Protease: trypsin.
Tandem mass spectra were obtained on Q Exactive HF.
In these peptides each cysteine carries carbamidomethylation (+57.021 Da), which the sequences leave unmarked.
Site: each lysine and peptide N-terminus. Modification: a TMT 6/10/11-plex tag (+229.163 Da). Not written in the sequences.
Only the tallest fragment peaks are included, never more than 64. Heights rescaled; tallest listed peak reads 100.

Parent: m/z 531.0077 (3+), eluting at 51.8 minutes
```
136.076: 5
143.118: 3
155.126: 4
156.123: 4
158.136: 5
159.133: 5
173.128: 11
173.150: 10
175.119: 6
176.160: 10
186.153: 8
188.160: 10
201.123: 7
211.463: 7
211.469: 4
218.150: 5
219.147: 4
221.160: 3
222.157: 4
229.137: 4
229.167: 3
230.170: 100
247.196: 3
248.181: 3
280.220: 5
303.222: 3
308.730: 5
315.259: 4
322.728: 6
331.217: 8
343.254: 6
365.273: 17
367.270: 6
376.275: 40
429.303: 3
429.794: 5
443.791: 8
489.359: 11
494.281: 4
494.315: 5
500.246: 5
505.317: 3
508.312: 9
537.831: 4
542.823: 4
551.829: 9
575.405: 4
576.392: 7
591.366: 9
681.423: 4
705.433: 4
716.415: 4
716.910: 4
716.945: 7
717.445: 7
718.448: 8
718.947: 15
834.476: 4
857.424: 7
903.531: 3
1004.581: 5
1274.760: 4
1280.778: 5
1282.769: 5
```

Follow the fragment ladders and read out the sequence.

The 3+ precursor ion, m/z 531.0077, has neutral mass 1590.001 Da.

Reading from the C-terminal end, the y series starts at water plus a proton (19.018):
y1 376.275: +357.257 = K(+229.16)
y2 489.359: +113.084 = L/I
y3 576.392: +87.033 = S
y4 705.433: +129.041 = E
y5 834.476: +129.043 = E
y7 1004.581: +170.105 = a gap (could be A + V, or G + L/I, in either order)
From the final y ion to the whole peptide (MH+): 586.43 = K(+229.16) with the terminal +229.16

So far the sequence reads K<gap 170.105>EESLK, with masses in place of the unread parts. L = Leu or Ile.

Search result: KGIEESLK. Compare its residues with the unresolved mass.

170.105 = GI (calculated 170.106)
Whole peptide: calculated 1589.996 Da, measured 1590.001.

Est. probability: 99%
Interpreted peaks:
m/z 230.170: whole tag
m/z 376.275: y1
m/z 489.359: y2
m/z 551.829: b6++
m/z 508.312: b5++
m/z 443.791: b4++
m/z 576.392: y3
m/z 322.728: b2++
m/z 1004.581: y7
m/z 494.281: y7-NH3++
m/z 834.476: y5
m/z 705.433: y4
m/z 542.823: b6-H2O++